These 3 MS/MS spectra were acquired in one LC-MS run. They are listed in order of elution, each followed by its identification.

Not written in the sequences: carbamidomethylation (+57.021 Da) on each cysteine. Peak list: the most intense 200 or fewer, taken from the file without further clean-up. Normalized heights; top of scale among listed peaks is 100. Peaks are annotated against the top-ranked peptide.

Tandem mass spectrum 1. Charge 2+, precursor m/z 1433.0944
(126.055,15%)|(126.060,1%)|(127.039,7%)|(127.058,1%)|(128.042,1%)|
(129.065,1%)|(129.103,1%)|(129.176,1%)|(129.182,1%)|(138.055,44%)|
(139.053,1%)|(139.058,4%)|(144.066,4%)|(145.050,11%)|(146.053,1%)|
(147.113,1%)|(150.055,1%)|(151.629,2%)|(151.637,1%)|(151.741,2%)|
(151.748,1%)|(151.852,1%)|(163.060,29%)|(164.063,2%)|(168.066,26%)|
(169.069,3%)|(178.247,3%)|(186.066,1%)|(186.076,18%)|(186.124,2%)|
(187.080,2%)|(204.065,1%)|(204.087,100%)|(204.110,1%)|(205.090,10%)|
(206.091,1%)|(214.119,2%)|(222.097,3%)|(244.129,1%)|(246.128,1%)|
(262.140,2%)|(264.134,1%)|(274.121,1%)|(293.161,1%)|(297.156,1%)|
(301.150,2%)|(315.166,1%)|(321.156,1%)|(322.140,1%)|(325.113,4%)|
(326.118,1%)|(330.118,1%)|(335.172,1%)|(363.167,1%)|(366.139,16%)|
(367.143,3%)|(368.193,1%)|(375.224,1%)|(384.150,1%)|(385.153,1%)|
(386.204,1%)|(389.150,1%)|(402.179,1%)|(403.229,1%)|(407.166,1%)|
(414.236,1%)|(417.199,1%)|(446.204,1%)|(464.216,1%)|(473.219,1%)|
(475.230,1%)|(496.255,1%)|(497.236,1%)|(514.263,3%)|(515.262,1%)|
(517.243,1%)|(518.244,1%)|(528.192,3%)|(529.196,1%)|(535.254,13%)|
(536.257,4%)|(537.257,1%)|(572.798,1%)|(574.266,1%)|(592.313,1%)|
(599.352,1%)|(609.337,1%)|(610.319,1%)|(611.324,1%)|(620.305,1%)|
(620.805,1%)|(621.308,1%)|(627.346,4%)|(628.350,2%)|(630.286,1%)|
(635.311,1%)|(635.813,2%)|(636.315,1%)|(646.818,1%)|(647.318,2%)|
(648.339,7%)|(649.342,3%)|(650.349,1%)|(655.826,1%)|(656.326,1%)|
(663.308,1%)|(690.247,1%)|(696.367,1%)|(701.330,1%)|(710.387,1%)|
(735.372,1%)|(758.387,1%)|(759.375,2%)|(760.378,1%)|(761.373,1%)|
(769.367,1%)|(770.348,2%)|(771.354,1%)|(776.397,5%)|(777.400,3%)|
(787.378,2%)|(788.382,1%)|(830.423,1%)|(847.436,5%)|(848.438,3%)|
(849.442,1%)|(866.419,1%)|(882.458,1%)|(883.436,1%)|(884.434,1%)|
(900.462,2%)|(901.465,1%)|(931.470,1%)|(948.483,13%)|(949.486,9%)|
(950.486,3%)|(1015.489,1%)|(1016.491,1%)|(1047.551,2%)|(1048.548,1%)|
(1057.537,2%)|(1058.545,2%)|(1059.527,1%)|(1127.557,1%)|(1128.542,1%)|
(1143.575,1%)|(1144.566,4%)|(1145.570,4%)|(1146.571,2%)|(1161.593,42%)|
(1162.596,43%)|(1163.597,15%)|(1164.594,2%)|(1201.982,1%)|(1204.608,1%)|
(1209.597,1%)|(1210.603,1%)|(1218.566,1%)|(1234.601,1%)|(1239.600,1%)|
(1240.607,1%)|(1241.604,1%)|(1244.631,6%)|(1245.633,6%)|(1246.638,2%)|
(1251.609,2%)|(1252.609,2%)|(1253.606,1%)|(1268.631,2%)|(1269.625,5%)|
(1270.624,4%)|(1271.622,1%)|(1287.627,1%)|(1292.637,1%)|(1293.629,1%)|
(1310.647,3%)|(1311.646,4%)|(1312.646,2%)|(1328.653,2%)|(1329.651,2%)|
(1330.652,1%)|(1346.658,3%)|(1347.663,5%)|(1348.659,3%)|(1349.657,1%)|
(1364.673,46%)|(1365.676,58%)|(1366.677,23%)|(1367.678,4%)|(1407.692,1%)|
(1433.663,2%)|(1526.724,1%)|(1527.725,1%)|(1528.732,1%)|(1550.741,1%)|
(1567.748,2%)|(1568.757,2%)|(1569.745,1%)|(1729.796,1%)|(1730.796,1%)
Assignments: {"262.140": "y2", "375.224": "y3", "535.254": "y4", "648.339": "y5", "776.397": "y6", "847.436": "y7", "948.483": "y8", "1047.551": "y9", "214.119": "b2", "386.204": "b4", "514.263": "b5", "627.346": "b6", "787.378": "b7", "900.462": "b8", "1015.489": "b9", "129.103": "y1-H2O", "244.129": "y2-H2O", "517.243": "y4-H2O", "759.375": "y6-NH3", "368.193": "b4-H2O", "610.319": "b6-NH3", "770.348": "b7-NH3", "883.436": "b8-NH3", "186.124": "a2", "599.352": "a6", "138.055": "HexNAc fragment", "144.066": "HexNAc fragment", "168.066": "HexNAc-2H2O", "186.076": "HexNAc-H2O", "204.087": "HexNAc", "366.139": "HexHexNAc", "528.192": "Hex2HexNAc", "1161.593": "Y0", "1364.673": "Y1", "1567.748": "Y2", "246.128": "IC-CO internal", "274.121": "IC internal", "301.150": "TAQ internal", "389.150": "CID internal", "402.179": "QIC internal", "414.236": "TAQI internal", "473.219": "AQIC internal", "515.262": "QICI internal", "139.058": "HexNAc fragment 13C", "169.069": "HexNAc-2H2O 13C", "187.080": "HexNAc-H2O 13C", "205.090": "HexNAc 13C", "206.091": "HexNAc 13C2", "367.143": "HexHexNAc 13C", "518.244": "y4-H2O 13C", "529.196": "Hex2HexNAc 13C", "536.257": "y4 13C", "537.257": "y4 13C2", "611.324": "b6-NH3 13C", "628.350": "b6 13C", "649.342": "y5 13C", "650.349": "y5 13C2", "760.378": "y6-NH3 13C", "771.354": "b7-NH3 13C", "777.400": "y6 13C", "788.382": "b7 13C", "848.438": "y7 13C", "849.442": "y7 13C2", "884.434": "b8-NH3 13C", "901.465": "b8 13C", "949.486": "y8 13C", "950.486": "y8 13C2", "1016.491": "b9 13C", "1048.548": "y9 13C", "1162.596": "Y0 13C", "1163.597": "Y0 13C2", "1164.594": "Y0 13C3", "1365.676": "Y1 13C", "1366.677": "Y1 13C2", "1367.678": "Y1 13C3", "1568.757": "Y2 13C"}
Candidate: N[+1702.5813]VTAQICIDK isolated at M+1 (very likely, 90%)

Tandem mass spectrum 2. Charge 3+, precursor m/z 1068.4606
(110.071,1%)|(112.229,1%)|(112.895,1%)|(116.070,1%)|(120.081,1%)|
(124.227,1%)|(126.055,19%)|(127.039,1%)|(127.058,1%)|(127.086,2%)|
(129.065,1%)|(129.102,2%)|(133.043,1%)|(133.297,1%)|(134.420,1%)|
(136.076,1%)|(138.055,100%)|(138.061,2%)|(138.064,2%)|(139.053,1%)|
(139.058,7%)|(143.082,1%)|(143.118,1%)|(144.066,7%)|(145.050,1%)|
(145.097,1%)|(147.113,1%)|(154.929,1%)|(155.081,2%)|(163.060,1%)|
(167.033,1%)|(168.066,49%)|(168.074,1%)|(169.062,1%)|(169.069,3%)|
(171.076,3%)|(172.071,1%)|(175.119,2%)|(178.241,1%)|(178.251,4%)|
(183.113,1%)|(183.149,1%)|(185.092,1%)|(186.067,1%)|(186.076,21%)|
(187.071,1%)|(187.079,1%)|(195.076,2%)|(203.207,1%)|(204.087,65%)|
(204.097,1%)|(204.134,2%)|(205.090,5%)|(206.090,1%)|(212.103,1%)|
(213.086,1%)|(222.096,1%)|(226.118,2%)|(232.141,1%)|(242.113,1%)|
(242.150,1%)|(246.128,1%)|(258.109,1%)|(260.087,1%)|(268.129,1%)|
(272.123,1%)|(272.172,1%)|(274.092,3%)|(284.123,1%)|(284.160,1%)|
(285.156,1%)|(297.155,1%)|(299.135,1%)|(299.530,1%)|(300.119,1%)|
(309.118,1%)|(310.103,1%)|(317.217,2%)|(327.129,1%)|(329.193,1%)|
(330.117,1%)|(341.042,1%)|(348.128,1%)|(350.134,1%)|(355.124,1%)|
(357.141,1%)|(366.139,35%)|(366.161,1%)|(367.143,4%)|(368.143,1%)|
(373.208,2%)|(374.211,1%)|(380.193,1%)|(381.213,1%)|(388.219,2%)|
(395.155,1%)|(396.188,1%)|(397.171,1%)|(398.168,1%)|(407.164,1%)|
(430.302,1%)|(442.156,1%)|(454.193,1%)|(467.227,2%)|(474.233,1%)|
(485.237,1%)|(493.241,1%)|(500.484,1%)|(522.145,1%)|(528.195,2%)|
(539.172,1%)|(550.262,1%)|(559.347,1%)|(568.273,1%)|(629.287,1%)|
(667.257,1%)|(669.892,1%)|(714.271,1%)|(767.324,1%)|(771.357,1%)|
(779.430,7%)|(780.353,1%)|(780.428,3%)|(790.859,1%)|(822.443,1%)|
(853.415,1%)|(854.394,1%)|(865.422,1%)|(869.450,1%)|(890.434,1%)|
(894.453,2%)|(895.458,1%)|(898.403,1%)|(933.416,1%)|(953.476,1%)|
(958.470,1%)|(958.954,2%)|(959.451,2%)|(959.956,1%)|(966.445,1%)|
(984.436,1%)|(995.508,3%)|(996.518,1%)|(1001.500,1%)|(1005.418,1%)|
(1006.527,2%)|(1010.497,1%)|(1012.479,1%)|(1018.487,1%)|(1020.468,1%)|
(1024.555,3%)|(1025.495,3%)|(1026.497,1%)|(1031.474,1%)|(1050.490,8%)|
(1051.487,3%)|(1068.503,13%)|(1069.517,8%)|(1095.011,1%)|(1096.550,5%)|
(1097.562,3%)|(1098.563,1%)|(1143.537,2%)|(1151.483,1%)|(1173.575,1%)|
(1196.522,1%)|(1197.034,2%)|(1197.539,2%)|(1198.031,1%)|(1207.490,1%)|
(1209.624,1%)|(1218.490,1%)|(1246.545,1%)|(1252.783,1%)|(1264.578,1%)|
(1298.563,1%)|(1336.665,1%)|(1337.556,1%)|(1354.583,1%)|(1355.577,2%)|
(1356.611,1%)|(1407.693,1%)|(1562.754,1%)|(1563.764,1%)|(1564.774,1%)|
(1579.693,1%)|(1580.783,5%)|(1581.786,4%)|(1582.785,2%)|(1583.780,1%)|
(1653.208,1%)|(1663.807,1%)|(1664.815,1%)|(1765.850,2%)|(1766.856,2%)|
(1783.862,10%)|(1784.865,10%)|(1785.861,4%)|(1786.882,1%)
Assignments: {"147.113": "y1", "204.134": "y2", "317.217": "y3", "430.302": "y4", "559.347": "y5", "779.430": "y7", "894.453": "y8", "995.508": "y9", "1096.550": "y10", "1209.624": "y11", "1151.483": "b11", "1264.578": "b12", "129.102": "y1-H2O", "355.124": "b4-NH3", "467.227": "b5-H2O", "568.273": "b6-H2O", "138.055": "HexNAc fragment", "144.066": "HexNAc fragment", "168.066": "HexNAc-2H2O", "186.076": "HexNAc-H2O", "204.087": "HexNAc", "366.139": "HexHexNAc", "528.195": "Hex2HexNAc", "1580.783": "Y0", "1783.862": "Y1", "129.065": "AG internal", "172.071": "GN internal", "285.156": "GNI internal", "350.134": "GYE internal", "136.076": "immonium Y", "169.069": "HexNAc-2H2O 13C", "187.079": "HexNAc-H2O 13C", "205.090": "HexNAc 13C", "367.143": "HexHexNAc 13C", "368.143": "HexHexNAc 13C2", "780.428": "y7 13C", "895.458": "y8 13C", "996.518": "y9 13C", "1097.562": "y10 13C", "1098.563": "y10 13C2", "1581.786": "Y0 13C", "1582.785": "Y0 13C2", "1583.780": "Y0 13C3", "1784.865": "Y1 13C", "1785.861": "Y1 13C2"}
Candidate: EAGN[+1622.5816]ITTDGYEILGK (very likely, 90%)

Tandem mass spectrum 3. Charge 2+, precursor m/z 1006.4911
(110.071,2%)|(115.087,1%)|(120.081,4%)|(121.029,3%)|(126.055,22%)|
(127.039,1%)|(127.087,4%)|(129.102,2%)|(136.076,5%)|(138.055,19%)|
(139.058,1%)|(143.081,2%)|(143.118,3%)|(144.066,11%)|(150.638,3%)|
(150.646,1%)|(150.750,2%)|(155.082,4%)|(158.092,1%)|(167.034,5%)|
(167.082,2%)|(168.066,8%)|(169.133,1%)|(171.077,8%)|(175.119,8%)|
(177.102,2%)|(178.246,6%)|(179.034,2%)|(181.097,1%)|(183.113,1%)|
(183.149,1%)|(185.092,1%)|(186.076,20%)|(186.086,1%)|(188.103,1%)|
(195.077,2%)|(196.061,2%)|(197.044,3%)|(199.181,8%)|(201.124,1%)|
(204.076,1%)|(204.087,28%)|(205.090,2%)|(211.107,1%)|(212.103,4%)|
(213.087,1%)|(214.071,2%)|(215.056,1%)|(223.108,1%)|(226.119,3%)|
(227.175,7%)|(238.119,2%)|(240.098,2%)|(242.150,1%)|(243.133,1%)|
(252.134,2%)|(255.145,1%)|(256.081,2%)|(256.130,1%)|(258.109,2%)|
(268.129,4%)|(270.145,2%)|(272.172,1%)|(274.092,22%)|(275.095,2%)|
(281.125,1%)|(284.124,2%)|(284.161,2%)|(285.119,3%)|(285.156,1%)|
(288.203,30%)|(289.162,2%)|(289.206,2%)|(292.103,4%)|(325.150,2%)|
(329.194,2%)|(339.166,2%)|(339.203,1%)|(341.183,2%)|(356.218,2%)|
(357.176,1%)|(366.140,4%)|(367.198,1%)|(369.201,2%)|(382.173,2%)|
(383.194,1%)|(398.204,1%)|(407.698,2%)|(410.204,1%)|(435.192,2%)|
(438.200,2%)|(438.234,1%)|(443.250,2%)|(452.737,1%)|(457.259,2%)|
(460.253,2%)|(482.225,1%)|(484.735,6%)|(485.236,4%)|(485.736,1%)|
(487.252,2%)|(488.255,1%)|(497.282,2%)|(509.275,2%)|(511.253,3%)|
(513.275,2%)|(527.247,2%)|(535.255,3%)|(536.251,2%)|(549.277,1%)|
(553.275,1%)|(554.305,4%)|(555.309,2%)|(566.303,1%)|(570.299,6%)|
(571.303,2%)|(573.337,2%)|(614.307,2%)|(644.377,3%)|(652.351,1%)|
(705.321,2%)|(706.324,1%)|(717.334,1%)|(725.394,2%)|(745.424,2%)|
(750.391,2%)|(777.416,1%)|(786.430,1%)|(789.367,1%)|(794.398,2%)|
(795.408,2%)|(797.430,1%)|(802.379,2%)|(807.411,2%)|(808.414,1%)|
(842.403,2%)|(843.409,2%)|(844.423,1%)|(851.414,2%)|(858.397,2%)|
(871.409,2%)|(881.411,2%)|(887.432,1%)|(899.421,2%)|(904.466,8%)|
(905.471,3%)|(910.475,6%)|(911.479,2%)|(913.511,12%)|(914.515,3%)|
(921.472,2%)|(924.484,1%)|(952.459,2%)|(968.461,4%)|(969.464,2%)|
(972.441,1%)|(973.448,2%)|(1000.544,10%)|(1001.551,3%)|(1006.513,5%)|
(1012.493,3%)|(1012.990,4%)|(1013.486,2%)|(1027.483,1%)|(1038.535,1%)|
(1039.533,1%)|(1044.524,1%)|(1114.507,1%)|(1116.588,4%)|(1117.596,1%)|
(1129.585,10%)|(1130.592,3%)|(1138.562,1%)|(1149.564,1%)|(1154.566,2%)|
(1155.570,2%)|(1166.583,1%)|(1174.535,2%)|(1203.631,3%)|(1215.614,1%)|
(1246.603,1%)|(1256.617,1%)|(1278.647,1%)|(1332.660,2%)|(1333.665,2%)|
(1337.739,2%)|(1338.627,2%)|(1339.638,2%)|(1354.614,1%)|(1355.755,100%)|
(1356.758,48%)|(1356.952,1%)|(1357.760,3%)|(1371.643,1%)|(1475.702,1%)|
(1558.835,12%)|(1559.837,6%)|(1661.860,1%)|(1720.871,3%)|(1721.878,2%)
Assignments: {"175.119": "y1", "288.203": "y2", "460.253": "y4", "573.337": "y5", "644.377": "y6", "745.424": "y7", "913.511": "y9", "457.259": "y9++", "1000.544": "y10", "1129.585": "y11", "227.175": "b2", "356.218": "b3", "199.181": "a2", "138.055": "HexNAc fragment", "144.066": "HexNAc fragment", "168.066": "HexNAc-2H2O", "186.076": "HexNAc-H2O", "204.087": "HexNAc", "274.092": "NeuAc-H2O", "292.103": "NeuAc", "366.140": "HexHexNAc", "1355.755": "Y0", "1558.835": "Y1", "167.082": "SP-H2O internal", "185.092": "SP internal", "238.119": "SPA-H2O internal", "242.150": "ALG internal", "243.133": "LE internal", "252.134": "PAT-H2O internal", "256.130": "SPA internal", "270.145": "PAT internal", "341.183": "PATA internal", "357.176": "SPAT internal", "139.058": "HexNAc fragment 13C", "205.090": "HexNAc 13C", "275.095": "NeuAc-H2O 13C", "289.206": "y2 13C", "914.515": "y9 13C", "1001.551": "y10 13C", "1130.592": "y11 13C", "1356.758": "Y0 13C", "1357.760": "Y0 13C2", "1559.837": "Y1 13C"}
Candidate: LLESPATALGDIR with O-linked sugar of composition HexNAc1Hex1NeuAc1 (+656.228 Da); the site is not settled (very likely, 90%)

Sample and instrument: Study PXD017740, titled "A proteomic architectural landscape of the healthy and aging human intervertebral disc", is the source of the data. In terms of species, the sample is from Homo sapiens. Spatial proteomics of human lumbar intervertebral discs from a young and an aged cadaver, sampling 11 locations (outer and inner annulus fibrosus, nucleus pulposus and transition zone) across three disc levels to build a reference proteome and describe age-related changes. Conditions of this sample: material: intervertebral disc; extract: 4M guanidine hydrochloride extract, tryptic peptides; fraction: high pH reversed-phase fraction 2. Protease used: trypsin. Acquisition details: instrument Orbitrap Fusion Lumos, fragmentation HCD.